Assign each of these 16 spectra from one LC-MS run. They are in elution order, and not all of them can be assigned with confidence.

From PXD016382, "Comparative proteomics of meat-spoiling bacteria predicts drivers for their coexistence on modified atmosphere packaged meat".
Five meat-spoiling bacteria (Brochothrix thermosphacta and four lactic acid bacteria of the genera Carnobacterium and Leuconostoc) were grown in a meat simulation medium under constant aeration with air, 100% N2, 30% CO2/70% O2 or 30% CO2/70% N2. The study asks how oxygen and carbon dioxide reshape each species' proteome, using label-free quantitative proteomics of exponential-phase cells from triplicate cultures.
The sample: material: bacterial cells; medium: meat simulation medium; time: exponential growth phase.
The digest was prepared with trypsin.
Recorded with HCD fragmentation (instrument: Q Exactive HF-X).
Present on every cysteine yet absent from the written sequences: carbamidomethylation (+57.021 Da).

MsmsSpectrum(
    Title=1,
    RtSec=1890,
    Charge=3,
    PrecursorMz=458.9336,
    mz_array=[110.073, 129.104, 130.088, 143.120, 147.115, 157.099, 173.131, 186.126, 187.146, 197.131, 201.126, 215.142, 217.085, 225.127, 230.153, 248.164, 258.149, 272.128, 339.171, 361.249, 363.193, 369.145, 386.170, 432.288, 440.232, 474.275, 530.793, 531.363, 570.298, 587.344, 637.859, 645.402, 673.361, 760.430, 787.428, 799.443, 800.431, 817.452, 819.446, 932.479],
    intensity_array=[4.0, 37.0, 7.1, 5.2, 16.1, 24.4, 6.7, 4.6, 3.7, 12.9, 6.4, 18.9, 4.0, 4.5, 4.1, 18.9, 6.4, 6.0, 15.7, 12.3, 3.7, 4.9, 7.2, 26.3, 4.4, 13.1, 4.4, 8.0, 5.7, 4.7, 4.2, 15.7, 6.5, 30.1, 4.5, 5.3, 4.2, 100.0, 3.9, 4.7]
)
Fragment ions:
147.12  y1
474.28  y4
932.48  y8
530.79  y9^2
637.86  y11^2
201.13  b2
787.43  b7
129.10  y1-H2O
130.09  y1-NH3
258.15  y2-NH3
173.13  a2
Peptide: VTLKEDTIAQQK at M+1
Confidence: 0.99
Backbone bonds with an ion: 7 of 11 | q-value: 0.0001

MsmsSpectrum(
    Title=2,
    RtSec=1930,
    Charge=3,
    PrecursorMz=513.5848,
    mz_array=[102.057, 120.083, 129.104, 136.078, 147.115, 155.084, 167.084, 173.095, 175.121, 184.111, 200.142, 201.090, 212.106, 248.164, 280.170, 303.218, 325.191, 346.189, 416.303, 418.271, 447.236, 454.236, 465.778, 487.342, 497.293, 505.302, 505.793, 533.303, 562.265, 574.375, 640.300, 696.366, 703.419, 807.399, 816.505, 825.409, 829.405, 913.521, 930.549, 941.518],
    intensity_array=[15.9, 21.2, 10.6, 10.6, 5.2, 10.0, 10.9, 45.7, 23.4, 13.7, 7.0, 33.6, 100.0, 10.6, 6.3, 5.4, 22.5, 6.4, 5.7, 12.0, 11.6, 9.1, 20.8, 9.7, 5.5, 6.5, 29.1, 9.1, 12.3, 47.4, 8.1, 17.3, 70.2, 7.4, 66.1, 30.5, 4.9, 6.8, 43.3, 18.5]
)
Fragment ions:
175.12  y1
346.19  y3
447.24  y4
562.27  y5
829.41  b7
102.06  imm(E)
120.08  imm(F)
Peptide: KVVEEDEFDTGNR at M+1
Confidence: 0.90
Backbone bonds with an ion: 5 of 12 | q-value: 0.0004

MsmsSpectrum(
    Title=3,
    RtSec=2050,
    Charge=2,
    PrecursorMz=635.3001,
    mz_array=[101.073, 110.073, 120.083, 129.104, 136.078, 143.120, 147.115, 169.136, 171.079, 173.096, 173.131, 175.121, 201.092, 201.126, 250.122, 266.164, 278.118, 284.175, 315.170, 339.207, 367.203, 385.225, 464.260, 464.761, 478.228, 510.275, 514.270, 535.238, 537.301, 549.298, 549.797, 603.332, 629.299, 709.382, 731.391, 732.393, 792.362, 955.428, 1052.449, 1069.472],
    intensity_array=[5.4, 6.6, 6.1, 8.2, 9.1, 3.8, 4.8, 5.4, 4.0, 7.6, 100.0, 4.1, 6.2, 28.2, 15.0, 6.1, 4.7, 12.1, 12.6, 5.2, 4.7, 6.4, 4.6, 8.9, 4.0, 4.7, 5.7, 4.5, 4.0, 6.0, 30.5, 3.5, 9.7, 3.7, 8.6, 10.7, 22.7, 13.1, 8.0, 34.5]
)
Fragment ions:
147.12  y1
284.18  y2
385.23  y3
514.27  y4
629.30  y5
792.36  y6
955.43  y7
1069.47  y8
535.24  y8^2
201.13  b2
315.17  b3
129.10  y1-H2O
266.16  y2-H2O
1052.45  y8-NH3
173.13  a2
250.12  internal-NY-CO
278.12  internal-NY
110.07  imm(H)
136.08  imm(Y)
Peptide: TVNYYDETHK
Confidence: 0.99
Backbone bonds with an ion: 8 of 9 | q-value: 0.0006

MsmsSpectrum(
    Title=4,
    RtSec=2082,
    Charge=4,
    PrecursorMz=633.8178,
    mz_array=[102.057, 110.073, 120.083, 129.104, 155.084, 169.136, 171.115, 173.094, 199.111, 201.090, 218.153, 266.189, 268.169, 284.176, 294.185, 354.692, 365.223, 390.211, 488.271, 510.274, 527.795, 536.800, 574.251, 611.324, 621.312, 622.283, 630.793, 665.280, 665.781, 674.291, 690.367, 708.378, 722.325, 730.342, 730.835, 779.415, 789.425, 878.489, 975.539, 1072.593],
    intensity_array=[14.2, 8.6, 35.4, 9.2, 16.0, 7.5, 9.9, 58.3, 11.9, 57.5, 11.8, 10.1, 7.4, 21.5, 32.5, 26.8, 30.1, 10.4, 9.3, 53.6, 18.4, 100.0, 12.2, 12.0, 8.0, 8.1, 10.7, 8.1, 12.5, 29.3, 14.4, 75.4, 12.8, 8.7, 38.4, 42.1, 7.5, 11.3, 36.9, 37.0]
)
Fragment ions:
284.18  y2
510.27  y4
611.32  y5
708.38  y6
354.69  y6^2
779.42  y7
390.21  y7^2
878.49  y8
975.54  y9
488.27  y9^2
1072.59  y10
536.80  y10^2
201.09  b2
674.29  b12^2
730.84  b13^2
129.10  y1-H2O
690.37  y6-H2O
527.80  y10-H2O^2
665.28  b12-H2O^2
665.78  b12-NH3^2
722.33  b13-NH3^2
173.09  a2
171.12  internal-VA
199.11  internal-PT
268.17  internal-PVA
294.19  internal-PPV
365.22  internal-PPVA
102.06  imm(E)
110.07  imm(H)
120.08  imm(F)
Peptide: AEFNDNKQNN[Deamidated]GNIPPVAPTPEHK
Confidence: 0.45
Lower-ranked matches: AEFN[Deamidated]DNKQNNGNIPPVAPTPEHK, 0.10; AEFNDN[Deamidated]KQNNGNIPPVAPTPEHK, 0.10; AEFNDNKQN[Deamidated]NGNIPPVAPTPEHK, 0.10
Localization is not certain.

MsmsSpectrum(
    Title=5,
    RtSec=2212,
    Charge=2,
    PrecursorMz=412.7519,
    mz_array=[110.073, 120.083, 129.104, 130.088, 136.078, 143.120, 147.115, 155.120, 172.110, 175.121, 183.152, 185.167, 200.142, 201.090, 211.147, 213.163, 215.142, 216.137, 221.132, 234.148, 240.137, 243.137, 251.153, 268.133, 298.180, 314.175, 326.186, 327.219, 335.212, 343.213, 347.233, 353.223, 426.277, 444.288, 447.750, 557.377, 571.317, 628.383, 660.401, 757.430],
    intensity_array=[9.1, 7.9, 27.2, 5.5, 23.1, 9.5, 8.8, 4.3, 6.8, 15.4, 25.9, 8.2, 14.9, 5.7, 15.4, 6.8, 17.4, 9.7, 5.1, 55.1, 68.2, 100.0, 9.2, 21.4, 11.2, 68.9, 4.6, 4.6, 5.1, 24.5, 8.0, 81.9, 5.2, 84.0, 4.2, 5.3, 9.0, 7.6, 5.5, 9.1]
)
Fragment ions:
147.12  y1
234.15  y2
347.23  y3
444.29  y4
557.38  y5
268.13  b3
129.10  y1-H2O
130.09  y1-NH3
216.14  y2-H2O
426.28  y4-H2O
240.14  a3
298.18  internal-PIS
Peptide: AN[Ammonia-loss]VIPISK
Confidence: 0.70

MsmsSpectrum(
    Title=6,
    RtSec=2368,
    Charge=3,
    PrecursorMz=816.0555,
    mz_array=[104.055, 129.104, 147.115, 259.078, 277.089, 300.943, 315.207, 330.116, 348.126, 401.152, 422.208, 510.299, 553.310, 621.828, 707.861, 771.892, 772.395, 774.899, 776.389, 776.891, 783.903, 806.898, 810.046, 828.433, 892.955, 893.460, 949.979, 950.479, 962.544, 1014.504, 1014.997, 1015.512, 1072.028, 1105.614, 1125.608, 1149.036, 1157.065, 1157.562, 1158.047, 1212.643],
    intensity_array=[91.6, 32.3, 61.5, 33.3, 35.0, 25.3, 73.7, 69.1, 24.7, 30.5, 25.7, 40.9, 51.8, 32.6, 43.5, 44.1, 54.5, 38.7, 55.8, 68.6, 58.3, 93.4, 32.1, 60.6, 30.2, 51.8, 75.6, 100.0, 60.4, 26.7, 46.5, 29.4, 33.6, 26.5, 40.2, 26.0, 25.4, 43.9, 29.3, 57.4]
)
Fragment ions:
147.12  y1
510.30  y4
707.86  y11^2
771.89  y12^2
828.43  y13^2
892.96  y14^2
949.98  y15^2
1014.50  y16^2
1157.07  y19^2
129.10  y1-H2O
104.06  imm(M)
772.40  y12^2 isotope
893.46  y14^2 isotope
950.48  y15^2 isotope
1015.00  y16^2 isotope
1157.56  y19^2 isotope
Peptide: MGNNENELQYEQNRVDYTVK at M+2
Confidence: 0.80
Lower-ranked matches: MGNN[Deamidated]ENELQYEQNRVDYTVK at M+1, 0.05
Either deamidation, or the instrument picked a heavier isotope.

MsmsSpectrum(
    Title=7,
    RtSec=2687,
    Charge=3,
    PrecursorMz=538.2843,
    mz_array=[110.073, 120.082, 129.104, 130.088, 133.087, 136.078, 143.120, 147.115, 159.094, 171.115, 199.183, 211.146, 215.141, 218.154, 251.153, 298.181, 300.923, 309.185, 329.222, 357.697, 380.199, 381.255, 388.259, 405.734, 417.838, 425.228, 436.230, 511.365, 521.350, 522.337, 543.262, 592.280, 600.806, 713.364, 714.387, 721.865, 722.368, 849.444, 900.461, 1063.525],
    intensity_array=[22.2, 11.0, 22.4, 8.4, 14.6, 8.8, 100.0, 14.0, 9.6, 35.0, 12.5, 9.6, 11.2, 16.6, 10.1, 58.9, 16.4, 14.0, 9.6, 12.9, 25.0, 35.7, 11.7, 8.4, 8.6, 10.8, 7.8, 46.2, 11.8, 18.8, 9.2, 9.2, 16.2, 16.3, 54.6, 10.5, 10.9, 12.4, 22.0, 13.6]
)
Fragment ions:
147.12  y1
218.15  y2
388.26  y4
714.39  y7
357.70  y7^2
900.46  y8
1063.53  y9
600.81  y10^2
721.87  y12^2
171.12  b2
713.36  b6
129.10  y1-H2O
130.09  y1-NH3
592.28  y10-NH3^2
143.12  a2
251.15  internal-LH
380.20  internal-ELH
543.26  internal-ELHY
110.07  imm(H)
136.08  imm(Y)
159.09  imm(W)
722.37  y12^2 isotope
Peptide: AVELHYWPNN[Deamidated]GIAK
Confidence: 0.85
Lower-ranked matches: AVELHYWPN[Deamidated]NGIAK, 0.15
Localization is not certain.
Backbone bonds with an ion: 8 of 13 | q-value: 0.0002

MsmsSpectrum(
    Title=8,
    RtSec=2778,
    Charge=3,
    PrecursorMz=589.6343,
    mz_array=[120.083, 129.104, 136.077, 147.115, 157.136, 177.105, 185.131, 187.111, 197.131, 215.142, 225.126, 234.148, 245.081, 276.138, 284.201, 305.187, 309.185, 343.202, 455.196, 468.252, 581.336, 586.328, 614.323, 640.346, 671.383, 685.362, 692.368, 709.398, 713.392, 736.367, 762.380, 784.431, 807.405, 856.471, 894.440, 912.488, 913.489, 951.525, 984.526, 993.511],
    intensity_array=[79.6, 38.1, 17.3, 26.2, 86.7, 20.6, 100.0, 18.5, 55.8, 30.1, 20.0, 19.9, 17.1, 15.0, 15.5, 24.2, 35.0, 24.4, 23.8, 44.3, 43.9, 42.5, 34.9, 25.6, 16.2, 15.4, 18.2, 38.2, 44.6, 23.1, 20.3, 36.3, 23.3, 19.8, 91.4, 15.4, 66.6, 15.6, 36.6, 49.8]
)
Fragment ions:
147.12  y1
586.33  y5
640.35  y11^2
762.38  y13^2
225.13  b2-H2O
215.14  a2
120.08  imm(F)
Peptide: ELDEGFFVKDPNEVK at M+1
Confidence: 0.65

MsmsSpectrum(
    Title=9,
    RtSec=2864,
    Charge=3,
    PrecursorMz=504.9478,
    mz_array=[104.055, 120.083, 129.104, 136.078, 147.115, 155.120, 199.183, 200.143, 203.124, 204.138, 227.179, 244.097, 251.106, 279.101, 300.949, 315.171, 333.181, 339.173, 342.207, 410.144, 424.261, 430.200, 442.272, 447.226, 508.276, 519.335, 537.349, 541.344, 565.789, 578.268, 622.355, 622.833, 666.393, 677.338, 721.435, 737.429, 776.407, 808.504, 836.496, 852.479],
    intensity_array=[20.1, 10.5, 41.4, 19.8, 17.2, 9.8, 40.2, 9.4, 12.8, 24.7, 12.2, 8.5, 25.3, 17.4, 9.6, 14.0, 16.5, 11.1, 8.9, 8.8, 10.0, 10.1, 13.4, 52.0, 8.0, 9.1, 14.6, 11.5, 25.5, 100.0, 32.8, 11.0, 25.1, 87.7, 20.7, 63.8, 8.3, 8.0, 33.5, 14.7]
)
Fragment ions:
147.12  y1
204.14  y2
333.18  y3
447.23  y4
578.27  y5
677.34  y6
339.17  y6^2
776.41  y7
442.27  b4
666.39  b6
737.43  b7
836.50  b8
129.10  y1-H2O
315.17  y3-H2O
430.20  y4-NH3
424.26  b4-H2O
537.35  b5-H2O
808.50  a8
200.14  internal-AK
244.10  internal-NE
104.06  imm(M)
Peptide: ELAKLE[Dehydrated]AVVMNEGK
Confidence: 0.45
Lower-ranked matches: E[Dehydrated]LAKLEAVVMNEGK, 0.35
Localization is not certain.

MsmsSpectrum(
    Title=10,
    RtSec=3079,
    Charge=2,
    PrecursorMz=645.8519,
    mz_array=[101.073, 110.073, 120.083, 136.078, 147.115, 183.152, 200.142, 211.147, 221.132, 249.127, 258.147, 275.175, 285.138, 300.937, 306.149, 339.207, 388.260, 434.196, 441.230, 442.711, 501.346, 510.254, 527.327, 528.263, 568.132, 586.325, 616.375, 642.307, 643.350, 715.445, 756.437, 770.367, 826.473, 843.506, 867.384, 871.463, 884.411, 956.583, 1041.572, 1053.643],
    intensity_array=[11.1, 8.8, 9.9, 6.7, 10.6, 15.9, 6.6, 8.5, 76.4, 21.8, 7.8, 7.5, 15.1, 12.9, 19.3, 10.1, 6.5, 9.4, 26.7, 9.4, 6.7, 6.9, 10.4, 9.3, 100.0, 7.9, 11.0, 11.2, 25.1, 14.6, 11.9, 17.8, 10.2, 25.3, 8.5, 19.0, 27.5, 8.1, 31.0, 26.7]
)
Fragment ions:
147.12  y1
586.33  y5
643.35  y6
756.44  y7
871.46  y8
1041.57  y10
249.13  b2
306.15  b3
221.13  a2
120.08  imm(F)
Peptide: TFGLDIGPNEVK at M+1
Confidence: 0.99
Backbone bonds with an ion: 7 of 11 | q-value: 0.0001

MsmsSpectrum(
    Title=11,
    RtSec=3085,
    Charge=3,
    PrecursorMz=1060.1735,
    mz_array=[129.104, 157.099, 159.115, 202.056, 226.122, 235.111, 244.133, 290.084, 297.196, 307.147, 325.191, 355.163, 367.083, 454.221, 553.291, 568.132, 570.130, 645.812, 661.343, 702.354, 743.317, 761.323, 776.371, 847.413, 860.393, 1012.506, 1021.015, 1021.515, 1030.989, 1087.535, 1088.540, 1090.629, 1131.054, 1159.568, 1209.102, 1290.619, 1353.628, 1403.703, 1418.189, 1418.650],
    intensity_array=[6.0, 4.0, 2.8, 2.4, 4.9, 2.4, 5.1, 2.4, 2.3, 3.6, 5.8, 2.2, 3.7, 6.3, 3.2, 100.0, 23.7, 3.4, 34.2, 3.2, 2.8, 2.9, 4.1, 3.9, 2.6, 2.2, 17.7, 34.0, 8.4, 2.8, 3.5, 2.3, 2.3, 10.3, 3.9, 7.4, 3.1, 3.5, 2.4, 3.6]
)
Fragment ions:
307.15  y2
661.34  y5
776.37  y6
847.41  y7
1290.62  y12
645.81  y12^2
1403.70  y13
702.35  y13^2
1030.99  y20^2
1087.54  y21^2
1131.05  y22^2
1159.57  y23^2
1209.10  y24^2
1353.63  y26^2
157.10  b2
244.13  b3
761.32  b7
860.39  b8
226.12  b3-H2O
325.19  b4-H2O
743.32  b7-H2O
129.10  a2
Peptide: GVSVECEVGSIGGEEDGIIGSGELADPKECK at M+1
Confidence: 0.90
Backbone bonds with an ion: 14 of 30 | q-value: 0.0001

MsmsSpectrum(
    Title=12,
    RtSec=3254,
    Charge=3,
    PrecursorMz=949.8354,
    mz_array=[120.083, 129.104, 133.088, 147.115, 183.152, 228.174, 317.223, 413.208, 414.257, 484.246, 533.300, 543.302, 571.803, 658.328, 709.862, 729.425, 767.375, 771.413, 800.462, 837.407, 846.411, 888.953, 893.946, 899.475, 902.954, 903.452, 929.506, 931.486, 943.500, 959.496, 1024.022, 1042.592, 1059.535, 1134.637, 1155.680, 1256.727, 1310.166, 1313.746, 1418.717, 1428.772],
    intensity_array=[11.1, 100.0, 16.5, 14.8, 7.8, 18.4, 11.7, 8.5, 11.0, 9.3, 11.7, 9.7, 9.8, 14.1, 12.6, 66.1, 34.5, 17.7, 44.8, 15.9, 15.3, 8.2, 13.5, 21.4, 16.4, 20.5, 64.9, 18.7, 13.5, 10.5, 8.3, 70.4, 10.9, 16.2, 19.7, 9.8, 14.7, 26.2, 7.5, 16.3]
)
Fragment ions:
147.12  y1
317.22  y3
533.30  y5
729.43  y7
800.46  y8
929.51  y9
1042.59  y10
1155.68  y11
1256.73  y12
1313.75  y13
1428.77  y14
1310.17  y23^2
228.17  b2
414.26  b3
543.30  b4
658.33  b5
771.41  b6
899.48  b7
571.80  b9^2
1418.72  b11
709.86  b11^2
767.38  b12^2
846.41  b14^2
902.95  b15^2
959.50  b16^2
1024.02  b17^2
1059.54  b18^2
129.10  y1-H2O
837.41  b14-H2O^2
893.95  b15-H2O^2
943.50  precursor-H2O^3
413.21  internal-PVTD
484.25  internal-PVTDA
120.08  imm(F)
903.45  b15^2 isotope
Peptide: KVWEDIQKDFEN[Deamidated]GTIIEAPVTDAVK at M+1
Confidence: 0.90
Backbone bonds with an ion: 18 of 24

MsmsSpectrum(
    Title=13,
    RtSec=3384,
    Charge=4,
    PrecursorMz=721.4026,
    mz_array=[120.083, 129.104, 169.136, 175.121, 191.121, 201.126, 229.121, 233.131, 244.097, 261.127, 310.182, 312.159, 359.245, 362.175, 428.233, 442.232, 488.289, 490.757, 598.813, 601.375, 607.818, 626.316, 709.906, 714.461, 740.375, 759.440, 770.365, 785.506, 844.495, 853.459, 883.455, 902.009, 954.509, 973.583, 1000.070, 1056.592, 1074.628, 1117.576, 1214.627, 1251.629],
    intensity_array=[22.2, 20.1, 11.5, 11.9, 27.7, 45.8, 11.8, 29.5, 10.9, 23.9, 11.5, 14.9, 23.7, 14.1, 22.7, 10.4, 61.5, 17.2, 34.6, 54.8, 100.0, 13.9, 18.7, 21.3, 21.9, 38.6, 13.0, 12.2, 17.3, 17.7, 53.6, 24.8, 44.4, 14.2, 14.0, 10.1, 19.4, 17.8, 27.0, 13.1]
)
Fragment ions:
175.12  y1
359.25  y3
488.29  y4
601.38  y5
714.46  y6
785.51  y7
973.58  y9
1074.63  y10
709.91  y13^2
759.44  y14^2
844.50  y16^2
902.01  y17^2
1000.07  y19^2
770.37  b7
883.46  b8
442.23  b8^2
490.76  b9^2
1251.63  b12
626.32  b12^2
191.12  a2
201.13  internal-VT
312.16  internal-PVD
120.08  imm(F)
Peptide: AFQTAHNLPVDGIVTDKTSTALIEALR at M+1
Confidence: 0.99
Backbone bonds with an ion: 16 of 26 | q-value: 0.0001

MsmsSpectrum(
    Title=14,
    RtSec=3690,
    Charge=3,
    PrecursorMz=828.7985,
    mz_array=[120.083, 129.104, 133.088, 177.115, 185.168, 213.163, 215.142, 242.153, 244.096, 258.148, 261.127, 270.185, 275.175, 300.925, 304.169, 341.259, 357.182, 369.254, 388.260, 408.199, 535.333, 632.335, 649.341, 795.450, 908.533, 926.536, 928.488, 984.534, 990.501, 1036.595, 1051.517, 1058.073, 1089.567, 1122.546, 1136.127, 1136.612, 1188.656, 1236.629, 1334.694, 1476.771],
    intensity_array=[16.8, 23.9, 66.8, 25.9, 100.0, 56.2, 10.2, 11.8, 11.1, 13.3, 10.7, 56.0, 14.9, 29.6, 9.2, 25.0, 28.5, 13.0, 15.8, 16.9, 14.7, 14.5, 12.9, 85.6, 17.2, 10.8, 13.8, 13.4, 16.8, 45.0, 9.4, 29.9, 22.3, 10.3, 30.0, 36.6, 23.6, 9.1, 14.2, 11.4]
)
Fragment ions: -
Peptide: no confident match

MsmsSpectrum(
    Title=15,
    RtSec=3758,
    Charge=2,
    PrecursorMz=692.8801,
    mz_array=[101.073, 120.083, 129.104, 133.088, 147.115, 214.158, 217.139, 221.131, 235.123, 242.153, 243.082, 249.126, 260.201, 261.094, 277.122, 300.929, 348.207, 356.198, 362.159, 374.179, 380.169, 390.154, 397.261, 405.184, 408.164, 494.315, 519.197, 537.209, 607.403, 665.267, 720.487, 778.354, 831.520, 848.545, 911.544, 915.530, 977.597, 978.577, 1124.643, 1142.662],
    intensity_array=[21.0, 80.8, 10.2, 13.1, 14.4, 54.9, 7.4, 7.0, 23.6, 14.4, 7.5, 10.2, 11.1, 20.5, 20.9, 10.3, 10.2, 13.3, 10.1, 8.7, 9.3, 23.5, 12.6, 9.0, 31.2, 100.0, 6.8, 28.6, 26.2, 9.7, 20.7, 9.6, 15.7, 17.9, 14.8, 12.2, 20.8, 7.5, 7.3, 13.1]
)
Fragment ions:
147.12  y1
260.20  y2
397.26  y3
494.32  y4
607.40  y5
720.49  y6
848.55  y7
977.60  y8
261.09  b2
408.16  b3
537.21  b4
665.27  b5
778.35  b6
129.10  y1-H2O
831.52  y7-NH3
243.08  b2-H2O
390.15  b3-H2O
519.20  b4-H2O
380.17  a3
214.16  internal-QI-CO
221.13  internal-TF-CO
235.12  internal-PH
242.15  internal-QI
249.13  internal-TF
277.12  internal-FE
348.21  internal-LPH
405.18  internal-FEQ
101.07  imm(Q)
120.08  imm(F)
Peptide: [Formyl]-MTFEQILPHLK
Confidence: 0.85
Backbone bonds with an ion: 9 of 10 | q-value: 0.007

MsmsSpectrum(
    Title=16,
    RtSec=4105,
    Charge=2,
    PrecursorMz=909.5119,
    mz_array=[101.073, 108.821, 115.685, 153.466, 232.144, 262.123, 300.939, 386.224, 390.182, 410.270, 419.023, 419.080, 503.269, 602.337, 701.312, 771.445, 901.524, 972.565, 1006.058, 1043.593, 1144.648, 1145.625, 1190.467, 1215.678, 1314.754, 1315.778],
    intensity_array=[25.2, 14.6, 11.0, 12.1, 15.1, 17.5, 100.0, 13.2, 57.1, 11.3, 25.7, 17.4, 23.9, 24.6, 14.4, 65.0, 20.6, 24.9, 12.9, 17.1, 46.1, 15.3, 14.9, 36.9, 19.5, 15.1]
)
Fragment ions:
232.14  y2
901.52  y9
972.57  y10
1043.59  y11
1144.65  y12
1215.68  y13
1314.75  y14
262.12  b2
390.18  b3
503.27  b4
602.34  b5
101.07  imm(Q)
Peptide: NFQLVATAASGIEALVGR at M+1
Confidence: 0.99
Backbone bonds with an ion: 9 of 17 | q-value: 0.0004